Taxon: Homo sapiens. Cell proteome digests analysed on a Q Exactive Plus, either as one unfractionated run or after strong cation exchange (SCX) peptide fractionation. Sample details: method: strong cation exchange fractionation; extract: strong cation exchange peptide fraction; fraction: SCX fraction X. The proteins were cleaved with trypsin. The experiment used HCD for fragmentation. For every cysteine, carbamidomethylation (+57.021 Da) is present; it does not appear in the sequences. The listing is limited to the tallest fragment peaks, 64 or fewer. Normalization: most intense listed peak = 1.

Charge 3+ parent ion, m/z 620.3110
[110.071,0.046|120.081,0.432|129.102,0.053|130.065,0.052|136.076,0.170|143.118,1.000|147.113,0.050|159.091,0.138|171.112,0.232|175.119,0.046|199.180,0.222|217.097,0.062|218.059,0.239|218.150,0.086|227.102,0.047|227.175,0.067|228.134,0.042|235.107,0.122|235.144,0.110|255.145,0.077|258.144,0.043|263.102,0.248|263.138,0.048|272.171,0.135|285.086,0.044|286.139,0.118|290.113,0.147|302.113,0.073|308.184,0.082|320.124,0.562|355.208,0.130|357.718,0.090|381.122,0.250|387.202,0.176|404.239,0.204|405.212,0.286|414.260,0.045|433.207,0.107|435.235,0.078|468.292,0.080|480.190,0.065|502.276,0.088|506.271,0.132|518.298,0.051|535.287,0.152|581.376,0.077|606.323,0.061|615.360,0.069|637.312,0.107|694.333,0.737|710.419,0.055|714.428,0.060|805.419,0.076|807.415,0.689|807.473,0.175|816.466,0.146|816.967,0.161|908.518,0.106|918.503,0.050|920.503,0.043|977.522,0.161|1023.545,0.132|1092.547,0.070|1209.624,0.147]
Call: GIGCYVWDTPEILHAK - 0.70; or GIGCYVWDTPQ[+0.9840]ILHAK - 0.20
The evidence is split between these peptides.
Neutral mass: 1857.911 Da
Matched peaks (best match): y1 147.113, y2 218.150, y3 355.208, y4 468.292, y5 581.376, y6 710.419, y7 807.473, y7++ 404.239, y8 908.518, y9 1023.545, y10 1209.624, b2 171.112, b3 228.134, y1-H2O 129.102, a2 143.118, internal GCY 381.122, internal GCYV 480.190, Imm-H 110.071, Imm-Y 136.076, Imm-W 159.091